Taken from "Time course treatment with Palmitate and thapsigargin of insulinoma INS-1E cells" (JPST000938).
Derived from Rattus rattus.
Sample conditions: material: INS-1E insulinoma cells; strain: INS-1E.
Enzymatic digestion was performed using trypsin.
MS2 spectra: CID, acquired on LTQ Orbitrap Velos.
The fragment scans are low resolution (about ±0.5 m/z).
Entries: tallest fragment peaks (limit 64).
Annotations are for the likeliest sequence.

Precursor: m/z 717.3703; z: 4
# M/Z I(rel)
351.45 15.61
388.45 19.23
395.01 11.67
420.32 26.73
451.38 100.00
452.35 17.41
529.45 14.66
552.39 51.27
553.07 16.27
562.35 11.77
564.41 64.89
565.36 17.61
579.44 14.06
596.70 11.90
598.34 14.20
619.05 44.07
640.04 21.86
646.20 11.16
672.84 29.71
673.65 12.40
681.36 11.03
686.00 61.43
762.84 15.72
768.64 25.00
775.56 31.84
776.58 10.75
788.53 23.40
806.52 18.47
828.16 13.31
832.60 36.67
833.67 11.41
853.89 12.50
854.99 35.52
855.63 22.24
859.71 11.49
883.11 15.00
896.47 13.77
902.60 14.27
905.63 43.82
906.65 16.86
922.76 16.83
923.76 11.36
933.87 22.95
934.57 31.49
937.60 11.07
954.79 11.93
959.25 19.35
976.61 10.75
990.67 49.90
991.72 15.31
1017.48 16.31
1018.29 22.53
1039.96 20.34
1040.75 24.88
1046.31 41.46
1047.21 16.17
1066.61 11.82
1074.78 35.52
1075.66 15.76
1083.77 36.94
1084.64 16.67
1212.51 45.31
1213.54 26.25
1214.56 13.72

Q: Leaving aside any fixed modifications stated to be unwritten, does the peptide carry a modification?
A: Reportable modification: yes; an iTRAQ 8-plex tag on the N-terminus and an iTRAQ 8-plex tag on K22.

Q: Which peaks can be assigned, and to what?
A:
m/z 351.45: y3^2
m/z 420.32: b1
m/z 451.38: y1
m/z 452.35: y1 iso1
m/z 529.45: y7^2
m/z 552.39: y13^3
m/z 564.41: y2
m/z 565.36: y2 iso1
m/z 788.53: y4
m/z 806.52: b5
m/z 828.16: y13^2
m/z 896.47: b15-H2O^2
m/z 905.63: b15^2
m/z 933.87: b16^2
m/z 990.67: b17^2
m/z 1039.96: b18^2
m/z 1066.61: y18^2
m/z 1074.78: b19-H2O^2
m/z 1083.77: b19^2
m/z 1212.51: b9
m/z 1213.54: b9 iso1

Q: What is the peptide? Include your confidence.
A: (+304.21)-DGEEAGAYDGPRTADGIVSHLK(+304.21) [high]

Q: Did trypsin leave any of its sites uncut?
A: 1; cleavage was missed after R12.

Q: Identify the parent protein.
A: Protein disulfide-isomerase A3 (Pdia3, P11598, Rattus norvegicus), residues 108 to 129.